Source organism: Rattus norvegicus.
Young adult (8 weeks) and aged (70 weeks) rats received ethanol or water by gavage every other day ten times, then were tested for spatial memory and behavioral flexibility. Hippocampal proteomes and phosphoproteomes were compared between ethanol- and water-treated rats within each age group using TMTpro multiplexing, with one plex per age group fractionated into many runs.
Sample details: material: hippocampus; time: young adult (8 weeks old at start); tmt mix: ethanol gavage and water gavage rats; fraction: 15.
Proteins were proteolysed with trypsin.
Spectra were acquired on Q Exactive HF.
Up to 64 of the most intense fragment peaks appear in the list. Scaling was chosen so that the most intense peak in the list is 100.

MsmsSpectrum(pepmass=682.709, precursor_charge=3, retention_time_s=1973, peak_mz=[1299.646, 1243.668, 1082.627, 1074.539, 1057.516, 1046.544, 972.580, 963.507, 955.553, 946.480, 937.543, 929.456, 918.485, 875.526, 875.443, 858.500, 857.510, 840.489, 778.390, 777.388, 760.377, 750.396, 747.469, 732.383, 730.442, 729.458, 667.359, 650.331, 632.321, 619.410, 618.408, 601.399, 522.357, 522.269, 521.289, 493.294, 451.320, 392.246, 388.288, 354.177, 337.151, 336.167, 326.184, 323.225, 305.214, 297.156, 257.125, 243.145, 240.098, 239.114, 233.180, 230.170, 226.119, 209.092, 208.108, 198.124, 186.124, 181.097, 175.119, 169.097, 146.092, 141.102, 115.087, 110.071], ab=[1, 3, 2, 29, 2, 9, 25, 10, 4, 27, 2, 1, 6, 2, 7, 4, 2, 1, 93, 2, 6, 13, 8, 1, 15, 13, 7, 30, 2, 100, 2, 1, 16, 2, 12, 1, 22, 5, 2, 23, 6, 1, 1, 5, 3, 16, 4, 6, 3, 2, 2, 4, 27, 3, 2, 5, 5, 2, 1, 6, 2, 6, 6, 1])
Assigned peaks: y1 +K(tmtpro) = 451.320, y2 +A = 522.357, y3 +P = 619.410, y4 +Q = 747.469, y5 +Q = 875.526, y6 +P = 972.580, b1 +(tmtpro)-S = 392.246, b2 +E = 521.289, b3 +E = 650.331, b4 +Q = 778.390, b5 +P = 875.443, b6 +A = 946.480, b7 +Q = 1074.539, b9 +PQ = 1299.646, y3-H2O = 601.399, y4-H2O = 729.458, y4-NH3 = 730.442, y5-NH3 = 858.500, y6-NH3 = 955.553, b3-H2O = 632.321, b4-H2O = 760.377, b6-NH3 = 929.456, b7-NH3 = 1057.516, a2 = 493.294, a4 = 750.396, a6 = 918.485, a7 = 1046.544, int PA-CO = 141.102, int PA = 169.097, int QP-CO = 198.124, int QP = 226.119, int QQ = 257.125, int QPA = 297.156, int QPQ = 354.177, int PAQPQ = 522.269, cleaved tag = 305.214
Candidates, best first:
  (tmtpro)-SEEQPAQPQQPAK(tmtpro) (very high, 99%)
Molecular formula: C76[13C]14H146N20[15N]4O29 | Monoisotopic mass: 2045.1039 Da | Explained intensity: 86% | From protein: GRAM domain containing 4 (Gramd4, A0ABK0L2H7) | Neutral mass: 2045.105 Da | Order taken from the database: none